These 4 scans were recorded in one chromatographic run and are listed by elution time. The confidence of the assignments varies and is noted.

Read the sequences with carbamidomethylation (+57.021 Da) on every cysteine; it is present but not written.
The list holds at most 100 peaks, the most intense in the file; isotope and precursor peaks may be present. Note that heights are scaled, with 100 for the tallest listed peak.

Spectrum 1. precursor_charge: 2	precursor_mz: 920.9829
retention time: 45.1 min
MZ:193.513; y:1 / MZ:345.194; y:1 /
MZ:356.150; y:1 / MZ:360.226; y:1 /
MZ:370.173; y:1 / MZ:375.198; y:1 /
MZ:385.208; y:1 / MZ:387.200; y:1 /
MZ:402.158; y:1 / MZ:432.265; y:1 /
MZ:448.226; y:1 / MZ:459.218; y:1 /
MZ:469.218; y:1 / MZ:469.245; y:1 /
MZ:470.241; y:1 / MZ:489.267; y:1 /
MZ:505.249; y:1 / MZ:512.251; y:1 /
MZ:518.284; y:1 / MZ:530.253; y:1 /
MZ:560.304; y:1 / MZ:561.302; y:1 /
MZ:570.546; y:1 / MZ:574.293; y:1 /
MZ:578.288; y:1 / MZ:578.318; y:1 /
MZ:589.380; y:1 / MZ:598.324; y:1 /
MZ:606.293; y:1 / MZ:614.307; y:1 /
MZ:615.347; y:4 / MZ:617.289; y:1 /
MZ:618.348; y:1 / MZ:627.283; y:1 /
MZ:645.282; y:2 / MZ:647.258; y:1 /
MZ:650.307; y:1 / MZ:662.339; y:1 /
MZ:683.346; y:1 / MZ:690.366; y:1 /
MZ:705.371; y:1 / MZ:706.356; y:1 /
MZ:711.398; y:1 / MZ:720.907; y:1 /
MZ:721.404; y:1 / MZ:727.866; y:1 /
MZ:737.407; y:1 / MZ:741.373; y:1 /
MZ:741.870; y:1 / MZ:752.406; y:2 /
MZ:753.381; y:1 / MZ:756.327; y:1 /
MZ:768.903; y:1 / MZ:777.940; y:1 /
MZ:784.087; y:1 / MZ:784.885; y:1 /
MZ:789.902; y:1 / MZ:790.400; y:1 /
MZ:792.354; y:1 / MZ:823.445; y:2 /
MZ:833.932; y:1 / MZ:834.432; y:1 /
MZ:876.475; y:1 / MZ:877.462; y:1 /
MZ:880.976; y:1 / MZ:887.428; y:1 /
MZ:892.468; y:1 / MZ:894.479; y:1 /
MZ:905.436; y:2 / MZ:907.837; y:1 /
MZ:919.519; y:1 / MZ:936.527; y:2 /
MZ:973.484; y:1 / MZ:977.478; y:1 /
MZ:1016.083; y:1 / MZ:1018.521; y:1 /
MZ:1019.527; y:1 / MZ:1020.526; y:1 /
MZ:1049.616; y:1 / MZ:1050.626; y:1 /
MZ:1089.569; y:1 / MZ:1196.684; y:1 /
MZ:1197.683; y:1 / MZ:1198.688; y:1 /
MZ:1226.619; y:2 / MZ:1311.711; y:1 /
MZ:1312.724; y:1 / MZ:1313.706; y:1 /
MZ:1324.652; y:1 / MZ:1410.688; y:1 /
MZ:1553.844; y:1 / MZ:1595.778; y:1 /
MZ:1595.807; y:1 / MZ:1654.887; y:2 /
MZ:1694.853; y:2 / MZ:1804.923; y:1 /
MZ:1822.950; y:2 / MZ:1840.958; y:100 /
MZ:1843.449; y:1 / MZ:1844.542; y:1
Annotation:
- 360.226: y3 +NVK
- 615.347: y6 +PSA
- 752.406: y7 +H
- 823.445: y8 +A
- 936.527: y9 +I
- 1049.616: y10 +I
- 1196.684: y11 +F
- 1311.711: y12 +D
- 1553.844: y15 +GGK
- 1654.887: y16 +T
- 892.468: y17²⁺ +E
- 530.253: b6
- 645.282: b7 +D
- 792.354: b8 +F
- 905.436: b9 +I
- 1018.521: b10 +I
- 1089.569: b11 +A
- 1226.619: b12 +H
- 662.339: b13²⁺ +P
- 741.373: b15²⁺ +SA
- 1595.778: b16 +N
- 1694.853: b17 +V
- 598.324: y6-NH3
- 711.398: y13-H2O²⁺
- 512.251: b6-H2O
- 887.428: b9-H2O
- 617.289: a7
- 1840.958: precursor
- 1050.626: y10+i
- 1197.683: y11+i
- 1198.688: y11+2i
- 1312.724: y12+i
Top hit: GETGGKDFIIAHPSANVK (prob. 0.90)
Matched intensity: 89%; Neutral mass: 1839.951 Da

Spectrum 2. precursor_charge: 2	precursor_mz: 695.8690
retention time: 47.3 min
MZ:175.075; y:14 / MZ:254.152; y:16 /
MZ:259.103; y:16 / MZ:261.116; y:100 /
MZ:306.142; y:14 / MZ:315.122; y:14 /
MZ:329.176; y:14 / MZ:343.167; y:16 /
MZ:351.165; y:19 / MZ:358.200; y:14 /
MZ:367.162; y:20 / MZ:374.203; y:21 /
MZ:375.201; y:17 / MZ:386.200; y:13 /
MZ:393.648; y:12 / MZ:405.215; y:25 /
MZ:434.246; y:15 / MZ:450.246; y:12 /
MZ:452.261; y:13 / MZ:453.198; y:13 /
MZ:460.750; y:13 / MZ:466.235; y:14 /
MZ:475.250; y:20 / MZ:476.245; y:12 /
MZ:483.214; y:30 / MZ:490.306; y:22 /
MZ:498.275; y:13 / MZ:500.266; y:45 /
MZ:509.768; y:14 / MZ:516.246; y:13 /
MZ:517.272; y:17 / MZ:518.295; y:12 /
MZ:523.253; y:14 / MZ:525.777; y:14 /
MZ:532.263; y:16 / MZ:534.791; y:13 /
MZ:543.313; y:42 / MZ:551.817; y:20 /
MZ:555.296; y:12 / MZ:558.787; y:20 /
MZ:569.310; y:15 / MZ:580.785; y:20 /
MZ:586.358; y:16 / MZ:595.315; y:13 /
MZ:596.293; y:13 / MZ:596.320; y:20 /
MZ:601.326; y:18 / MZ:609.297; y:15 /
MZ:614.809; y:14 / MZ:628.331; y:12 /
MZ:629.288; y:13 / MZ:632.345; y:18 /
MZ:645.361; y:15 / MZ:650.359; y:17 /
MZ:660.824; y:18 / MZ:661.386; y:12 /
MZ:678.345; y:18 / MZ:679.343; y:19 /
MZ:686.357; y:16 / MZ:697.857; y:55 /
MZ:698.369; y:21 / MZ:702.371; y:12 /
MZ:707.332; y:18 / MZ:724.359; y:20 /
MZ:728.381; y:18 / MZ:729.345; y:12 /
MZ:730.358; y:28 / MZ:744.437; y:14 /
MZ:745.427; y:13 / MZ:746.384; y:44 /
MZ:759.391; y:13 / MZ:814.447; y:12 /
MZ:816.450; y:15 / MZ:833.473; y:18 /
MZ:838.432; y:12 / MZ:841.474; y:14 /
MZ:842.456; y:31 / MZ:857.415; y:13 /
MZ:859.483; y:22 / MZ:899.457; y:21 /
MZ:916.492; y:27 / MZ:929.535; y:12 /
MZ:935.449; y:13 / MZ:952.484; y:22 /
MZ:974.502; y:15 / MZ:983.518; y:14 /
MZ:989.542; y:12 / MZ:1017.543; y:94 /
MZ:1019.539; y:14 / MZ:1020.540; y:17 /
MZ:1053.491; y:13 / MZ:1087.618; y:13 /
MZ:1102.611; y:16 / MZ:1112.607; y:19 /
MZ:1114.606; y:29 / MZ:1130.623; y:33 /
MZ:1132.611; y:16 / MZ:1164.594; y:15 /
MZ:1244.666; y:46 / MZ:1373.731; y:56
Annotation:
- 261.116: y2 +NQ
- 374.203: y3 +I
- 475.250: y4 +T
- 532.263: y5 +G
- 645.361: y6 +L
- 759.391: y7 +N
- 405.215: b3 +FKE
- 518.295: b4 +I
- 632.345: b5 +N
- 746.384: b6 +N
- 859.483: b7 +L
- 916.492: b8 +G
- 1017.543: b9 +T
- 1130.623: b10 +I
- 1244.666: b11 +N
- 628.331: y6-NH3
- 728.381: b6-H2O
- 729.345: b6-NH3
- 841.474: b7-H2O
- 842.456: b7-NH3
- 899.457: b8-NH3
- 500.266: b9-H2O²⁺
- 1112.607: b10-H2O
- 490.306: a4
- 989.542: a9
Top hit: FKEINNLGTINQ (prob. 0.99)
Matched intensity: 36%; Neutral mass: 1389.723 Da

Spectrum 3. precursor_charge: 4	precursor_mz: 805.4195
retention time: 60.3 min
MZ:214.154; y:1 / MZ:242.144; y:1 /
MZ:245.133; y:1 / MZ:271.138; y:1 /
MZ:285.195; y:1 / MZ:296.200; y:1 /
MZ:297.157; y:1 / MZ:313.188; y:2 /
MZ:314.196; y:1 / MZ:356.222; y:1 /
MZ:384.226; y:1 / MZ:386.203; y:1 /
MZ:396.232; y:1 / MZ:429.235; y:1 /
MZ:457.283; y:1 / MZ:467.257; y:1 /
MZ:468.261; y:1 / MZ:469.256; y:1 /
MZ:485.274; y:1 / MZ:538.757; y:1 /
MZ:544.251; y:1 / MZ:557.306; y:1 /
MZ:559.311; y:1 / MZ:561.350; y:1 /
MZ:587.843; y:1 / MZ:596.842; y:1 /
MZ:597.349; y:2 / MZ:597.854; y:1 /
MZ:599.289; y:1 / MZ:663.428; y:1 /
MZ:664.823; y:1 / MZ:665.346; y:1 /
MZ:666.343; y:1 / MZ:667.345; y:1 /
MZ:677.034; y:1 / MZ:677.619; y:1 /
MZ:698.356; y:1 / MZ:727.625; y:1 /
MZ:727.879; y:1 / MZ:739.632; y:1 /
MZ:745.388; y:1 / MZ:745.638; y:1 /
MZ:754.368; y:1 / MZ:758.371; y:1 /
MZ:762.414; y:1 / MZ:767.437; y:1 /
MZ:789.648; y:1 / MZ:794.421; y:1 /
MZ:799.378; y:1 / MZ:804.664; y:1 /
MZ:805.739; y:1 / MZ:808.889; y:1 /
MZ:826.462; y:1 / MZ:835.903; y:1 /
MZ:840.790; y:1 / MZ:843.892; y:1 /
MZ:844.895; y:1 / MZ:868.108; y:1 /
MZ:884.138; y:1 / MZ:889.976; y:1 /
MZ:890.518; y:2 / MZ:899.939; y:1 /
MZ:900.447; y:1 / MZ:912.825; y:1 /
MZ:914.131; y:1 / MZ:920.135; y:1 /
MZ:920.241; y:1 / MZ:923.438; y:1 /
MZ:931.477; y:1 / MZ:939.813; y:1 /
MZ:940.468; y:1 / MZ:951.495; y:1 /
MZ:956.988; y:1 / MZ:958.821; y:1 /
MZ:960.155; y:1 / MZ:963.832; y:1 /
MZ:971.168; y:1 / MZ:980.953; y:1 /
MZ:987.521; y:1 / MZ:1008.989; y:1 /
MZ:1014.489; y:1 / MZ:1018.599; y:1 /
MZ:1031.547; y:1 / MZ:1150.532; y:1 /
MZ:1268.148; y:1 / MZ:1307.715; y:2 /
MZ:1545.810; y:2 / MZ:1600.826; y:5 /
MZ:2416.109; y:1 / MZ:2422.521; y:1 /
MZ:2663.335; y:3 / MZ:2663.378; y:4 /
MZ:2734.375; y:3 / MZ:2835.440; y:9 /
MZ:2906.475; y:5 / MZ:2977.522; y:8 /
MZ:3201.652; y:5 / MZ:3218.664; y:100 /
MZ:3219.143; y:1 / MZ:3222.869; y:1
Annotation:
- 890.518: y8
- 1018.599: y9 +K
- 596.842: y11²⁺ +SS
- 1307.715: y12 +N(deam)
- 767.437: y14²⁺ +LI
- 2663.335: y23
- 2734.375: y24 +A
- 2835.440: y25 +T
- 2906.475: y26 +A
- 2977.522: y27 +A
- 1545.810: y28²⁺ +L
- 313.188: b4
- 384.226: b5 +A
- 485.274: b6 +T
- 664.823: b13²⁺
- 899.939: b17²⁺
- 587.843: y11-H2O²⁺
- 467.257: b6-H2O
- 667.345: b8-H2O
- 754.368: b9-H2O
- 214.154: a3
- 3218.664: precursor
- 429.235: internal LIN(deam)S
- 468.261: b6-H2O+i
- 900.447: b17²⁺+i
Top hit: AGLAATAESYKQHNQDLIN(deam)SSKDLTVLTTK (prob. 0.70); alternatively AGLAATAESYKQHN(deam)QDLINSSKDLTVLTTK (prob. 0.05); alternatively none of these (prob. 0.25)
The doubt is over which residue is modified.
Neutral mass: 3217.649 Da

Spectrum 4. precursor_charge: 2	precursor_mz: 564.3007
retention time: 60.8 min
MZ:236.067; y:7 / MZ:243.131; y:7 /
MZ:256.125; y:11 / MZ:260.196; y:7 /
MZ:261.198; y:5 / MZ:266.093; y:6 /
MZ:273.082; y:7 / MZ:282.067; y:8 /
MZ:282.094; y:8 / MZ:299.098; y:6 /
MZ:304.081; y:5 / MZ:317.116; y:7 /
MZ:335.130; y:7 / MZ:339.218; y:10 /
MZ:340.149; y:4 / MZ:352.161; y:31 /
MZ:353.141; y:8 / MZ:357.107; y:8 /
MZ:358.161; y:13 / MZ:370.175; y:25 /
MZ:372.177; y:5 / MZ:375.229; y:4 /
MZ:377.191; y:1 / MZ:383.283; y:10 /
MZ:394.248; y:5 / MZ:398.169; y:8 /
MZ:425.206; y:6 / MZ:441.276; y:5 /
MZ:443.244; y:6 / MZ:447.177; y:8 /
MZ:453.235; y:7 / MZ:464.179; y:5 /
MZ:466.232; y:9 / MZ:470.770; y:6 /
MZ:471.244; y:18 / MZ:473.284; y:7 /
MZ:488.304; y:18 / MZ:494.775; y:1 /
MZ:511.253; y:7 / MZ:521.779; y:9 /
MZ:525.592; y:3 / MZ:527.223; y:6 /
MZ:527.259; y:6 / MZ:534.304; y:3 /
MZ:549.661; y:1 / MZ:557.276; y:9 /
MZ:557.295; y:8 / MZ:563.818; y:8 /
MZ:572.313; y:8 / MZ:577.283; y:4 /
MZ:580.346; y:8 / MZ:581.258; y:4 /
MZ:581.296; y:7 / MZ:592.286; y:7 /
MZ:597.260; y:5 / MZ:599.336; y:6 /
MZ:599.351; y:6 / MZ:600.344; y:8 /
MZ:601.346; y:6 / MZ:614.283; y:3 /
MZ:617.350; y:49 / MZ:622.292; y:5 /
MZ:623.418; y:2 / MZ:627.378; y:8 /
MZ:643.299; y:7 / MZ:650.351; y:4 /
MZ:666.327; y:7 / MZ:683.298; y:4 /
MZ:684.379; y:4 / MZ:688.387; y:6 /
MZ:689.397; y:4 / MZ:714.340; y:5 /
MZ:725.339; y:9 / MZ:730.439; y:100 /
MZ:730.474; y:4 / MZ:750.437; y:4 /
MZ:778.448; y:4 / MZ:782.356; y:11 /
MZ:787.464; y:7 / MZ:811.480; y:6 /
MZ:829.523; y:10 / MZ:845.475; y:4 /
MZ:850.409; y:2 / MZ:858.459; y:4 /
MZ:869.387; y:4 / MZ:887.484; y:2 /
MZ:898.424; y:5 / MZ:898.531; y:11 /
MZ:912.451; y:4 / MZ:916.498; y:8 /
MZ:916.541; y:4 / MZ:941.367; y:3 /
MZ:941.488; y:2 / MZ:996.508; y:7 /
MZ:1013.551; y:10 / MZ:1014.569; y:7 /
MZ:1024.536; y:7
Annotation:
- 260.196: y2 +LK
- 375.229: y3 +D
- 488.304: y4 +L
- 617.350: y5 +E
- 730.439: y6 +I
- 916.541: y8 +SV
- 1013.551: y9 +D(-h2o)
- 299.098: b3 +ND(-h2o)S
- 398.169: b4 +V
- 511.253: b5 +I
- 599.336: y5-H2O
- 811.480: y7-H2O
- 898.531: y8-H2O
- 996.508: y9-NH3
- 282.067: b3-NH3
- 622.292: b6-H2O
- 850.409: b8-H2O
- 370.175: a4
- 340.149: internal ELD-H2O
- 358.161: internal ELD
- 471.244: internal IELD
Top hit: ND(-h2o)SVIELDLK (prob. 0.50); alternatively NDS(-h2o)VIELDLK (prob. 0.30); alternatively none of these (prob. 0.20)
The doubt is over which residue is modified.
Neutral mass: 1126.587 Da

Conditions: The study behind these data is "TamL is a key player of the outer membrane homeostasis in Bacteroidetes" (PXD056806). Species: Flavobacterium johnsoniae. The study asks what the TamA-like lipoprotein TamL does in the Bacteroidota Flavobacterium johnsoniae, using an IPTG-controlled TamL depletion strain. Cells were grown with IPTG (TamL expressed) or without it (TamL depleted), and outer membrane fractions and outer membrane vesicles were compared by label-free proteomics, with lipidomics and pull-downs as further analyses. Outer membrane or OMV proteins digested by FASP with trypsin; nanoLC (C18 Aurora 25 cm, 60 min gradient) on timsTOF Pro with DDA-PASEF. Recorded for this sample: medium: CYE medium. enzyme=trypsin. Instrument = timsTOF Pro.